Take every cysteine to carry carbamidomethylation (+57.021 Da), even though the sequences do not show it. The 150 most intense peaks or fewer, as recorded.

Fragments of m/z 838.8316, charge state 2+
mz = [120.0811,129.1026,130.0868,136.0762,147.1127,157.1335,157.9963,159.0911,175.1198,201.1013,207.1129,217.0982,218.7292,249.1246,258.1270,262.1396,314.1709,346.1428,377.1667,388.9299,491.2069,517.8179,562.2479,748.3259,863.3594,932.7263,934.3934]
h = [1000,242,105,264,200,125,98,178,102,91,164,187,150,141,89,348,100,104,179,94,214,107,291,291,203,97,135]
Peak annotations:
y1 +K	147.1127
y2 +D	262.1396
y3 +D	377.1667
y4 +N	491.2069
y5 +A	562.2479
y6 +W	748.3259
y7 +D	863.3594
y8 +A	934.3934
y1-H2O	129.1026
y1-NH3	130.0868
b2-H2O	217.0982
b3-H2O	346.1428
a2	207.1129
immonium F	120.0811
immonium W	159.0911
Call: FSETM(+15.99)MADWANDDK (confidence 55%) / FSETMM(+15.99)ADWANDDK (confidence 45%)
The doubt is over which residue is modified.
Source protein: Ketol-acid reductoisomerase (NADP(+)) (ilvC, B4F1U6)
Position in protein: 312-325
Organism: Proteus mirabilis
Precursor neutral mass: 1675.649 Da

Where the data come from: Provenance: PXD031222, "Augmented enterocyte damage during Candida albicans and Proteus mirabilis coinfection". Species listed for the study: Candida albicans and Proteus mirabilis HI4320. Conditions of this sample: strain: HI4320; medium: KBM cell culture medium; treatment: none (unconditioned medium); time: 5 h. Proteolytic enzyme: trypsin. These spectra were measured on Q Exactive HF.